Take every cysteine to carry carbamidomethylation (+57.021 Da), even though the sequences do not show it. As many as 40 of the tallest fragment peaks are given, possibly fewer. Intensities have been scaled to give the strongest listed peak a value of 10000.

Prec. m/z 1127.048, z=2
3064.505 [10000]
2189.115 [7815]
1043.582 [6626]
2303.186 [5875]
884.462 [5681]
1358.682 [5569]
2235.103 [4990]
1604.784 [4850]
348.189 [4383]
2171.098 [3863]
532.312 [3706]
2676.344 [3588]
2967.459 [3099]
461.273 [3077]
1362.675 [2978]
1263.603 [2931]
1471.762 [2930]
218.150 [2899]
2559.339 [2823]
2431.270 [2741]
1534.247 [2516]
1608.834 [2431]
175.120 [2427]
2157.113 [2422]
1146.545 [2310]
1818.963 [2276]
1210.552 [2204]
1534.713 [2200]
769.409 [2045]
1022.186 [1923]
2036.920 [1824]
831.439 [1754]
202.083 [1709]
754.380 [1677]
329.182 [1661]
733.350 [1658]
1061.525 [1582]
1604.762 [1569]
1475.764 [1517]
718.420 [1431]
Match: MMTGVGRPQFSAVLECAAEAK (prob. 90%)
Molecular formula: C95H157N27O30S3
Theoretical neutral mass: 2252.0752 Da
Bond coverage: 7 of 20
Protein match: GMP reductase (guaB3, A0ABY3ZAC7)
Position in protein: 306-326
Observed mass: 2252.081 Da
Residues the ladder does not order: M1-R7, P8-S11, C16-E19, A20-K21
Marked peaks:
y2: 218.15
y10: 1061.53
b7: 733.35
b12: 1263.60
b13: 1362.68
b14: 1475.76
b15: 1604.78
y3-H2O: 329.18
Likely also present: ETGM(ox)PIHIAEDPLDSVALGSGK, charge 2, m/z 1127.06; its peaks: y4 348.19, y5 461.27, y6 532.31, y11 1043.58, b11 1210.55, y14 1358.68, y15 1471.76, y16 1608.83, y18 1818.96

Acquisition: Material from Streptomyces rimosus subsp. rimosus was analysed. Sample details: material: cells. Digestion was done with trypsin. What were the spectra measured on? Q Exactive HF. The peak lists were processed by MaxQuant, which moves fragments of known charge to their 1+ m/z.